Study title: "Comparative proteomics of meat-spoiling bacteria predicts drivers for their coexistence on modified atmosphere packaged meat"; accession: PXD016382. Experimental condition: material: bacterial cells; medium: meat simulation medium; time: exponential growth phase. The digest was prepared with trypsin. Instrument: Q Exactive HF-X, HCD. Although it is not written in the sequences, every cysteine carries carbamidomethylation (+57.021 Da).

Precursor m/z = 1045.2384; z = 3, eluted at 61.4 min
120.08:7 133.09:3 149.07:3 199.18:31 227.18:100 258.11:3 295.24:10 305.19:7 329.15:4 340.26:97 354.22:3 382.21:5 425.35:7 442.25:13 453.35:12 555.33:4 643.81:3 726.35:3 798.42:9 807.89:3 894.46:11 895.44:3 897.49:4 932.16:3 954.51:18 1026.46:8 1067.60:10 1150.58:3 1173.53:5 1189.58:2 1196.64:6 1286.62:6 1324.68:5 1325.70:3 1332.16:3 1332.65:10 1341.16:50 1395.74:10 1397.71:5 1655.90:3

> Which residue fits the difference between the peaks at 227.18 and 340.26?
Subtraction gives 113.08, which matches the residue mass of leucine or isoleucine (L/I) (113.08).

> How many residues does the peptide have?
It contains 30 residues.

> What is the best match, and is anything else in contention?
IIILPGGGITNENADFIAQELGVNEIHGTK
ID confidence: very strong

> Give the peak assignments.
m/z 120.08: Imm-F
m/z 199.18: a2
m/z 227.18: b2
m/z 258.11: int(QE)
m/z 305.19: y3
m/z 329.15: int(AQE)
m/z 340.26: b3
m/z 382.21: int(PGGGI)
m/z 425.35: a4
m/z 442.25: y4
m/z 453.35: b4
m/z 555.33: y5
m/z 798.42: y7
m/z 897.49: y8
m/z 954.51: y9
m/z 1067.60: y10
m/z 1150.58: y21++
m/z 1196.64: y11
m/z 1395.74: y13
m/z 1397.71: y27++
m/z 1655.90: y15